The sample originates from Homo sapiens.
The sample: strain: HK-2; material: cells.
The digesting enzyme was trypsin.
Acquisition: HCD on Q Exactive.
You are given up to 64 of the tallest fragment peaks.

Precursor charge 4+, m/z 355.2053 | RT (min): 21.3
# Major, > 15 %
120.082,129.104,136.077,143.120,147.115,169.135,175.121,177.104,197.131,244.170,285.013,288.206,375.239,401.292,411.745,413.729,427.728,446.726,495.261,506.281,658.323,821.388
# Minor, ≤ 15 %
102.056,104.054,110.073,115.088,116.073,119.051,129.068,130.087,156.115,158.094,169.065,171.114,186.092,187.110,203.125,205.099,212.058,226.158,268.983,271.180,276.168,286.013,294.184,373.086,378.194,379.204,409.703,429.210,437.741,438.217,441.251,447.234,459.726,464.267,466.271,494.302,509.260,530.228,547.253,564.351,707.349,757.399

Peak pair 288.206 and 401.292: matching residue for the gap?
Gap 113.086: leucine or isoleucine (L/I), residue mass 113.084.

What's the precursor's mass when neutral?
Neutral mass = 4 × (m/z − 1.00728) = 1416.792 Da.

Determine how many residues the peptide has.
11 amino acid residues.

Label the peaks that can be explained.
- 175.121: y1 +R
- 288.206: y2 +L
- 401.292: y3 +I
- 564.351: y4 +Y
- 530.228: b4
- 658.323: b5 +K
- 378.194: b6++ +P
- 427.728: b7++ +V
- 509.260: b8++ +Y
- 158.094: y1-NH3
- 271.180: y2-NH3
- 102.056: immonium E
- 136.077: immonium Y

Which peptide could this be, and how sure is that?
DREEKPVYILR
ID confidence: 99%